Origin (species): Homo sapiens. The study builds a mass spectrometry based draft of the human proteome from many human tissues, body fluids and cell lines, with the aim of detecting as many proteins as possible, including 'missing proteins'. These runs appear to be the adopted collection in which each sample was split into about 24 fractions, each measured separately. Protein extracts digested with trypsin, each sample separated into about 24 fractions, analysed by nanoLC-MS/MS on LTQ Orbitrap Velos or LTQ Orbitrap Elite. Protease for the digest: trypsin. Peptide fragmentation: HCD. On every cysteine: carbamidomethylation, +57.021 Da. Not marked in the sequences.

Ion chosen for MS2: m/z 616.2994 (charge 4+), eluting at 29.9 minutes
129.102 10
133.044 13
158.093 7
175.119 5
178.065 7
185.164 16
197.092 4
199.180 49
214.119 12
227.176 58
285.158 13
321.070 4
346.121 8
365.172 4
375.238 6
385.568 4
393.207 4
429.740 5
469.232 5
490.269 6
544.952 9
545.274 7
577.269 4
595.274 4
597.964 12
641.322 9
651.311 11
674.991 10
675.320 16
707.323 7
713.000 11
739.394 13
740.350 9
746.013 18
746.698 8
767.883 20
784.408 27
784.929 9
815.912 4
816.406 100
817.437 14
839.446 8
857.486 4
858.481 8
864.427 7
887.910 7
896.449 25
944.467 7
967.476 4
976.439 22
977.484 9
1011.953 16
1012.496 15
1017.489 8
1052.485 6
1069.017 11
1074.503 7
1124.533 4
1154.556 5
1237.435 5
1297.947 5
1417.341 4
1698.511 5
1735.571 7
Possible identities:
#1 ILVNACCPGPVKTDM[+15.9949]DGKDSIR | confident, 99%
PTMs: oxidation on M15
Error: -3.2 ppm
Explained intensity: 55%
Protein's organism: Homo sapiens
Peak assignments:
y15++: 816.406
b2+: 227.176
a2+: 199.180
y15-CH4SO++: 784.408
y17++: 976.439
y14++: 767.883
y20+++: 746.013
y18++: 1011.953
int(VNA): 285.158
imm(C(cam)): 133.044
int(VN): 214.119
y19+++: 713.000
int(NAC): 346.121
y16-NH3++: 887.910
y1-NH3+: 158.093
y4+: 490.269
y3+: 375.238
y9+: 1052.485
y8++: 469.232
y1+: 175.119
int(CC): 321.070
y10++: 577.269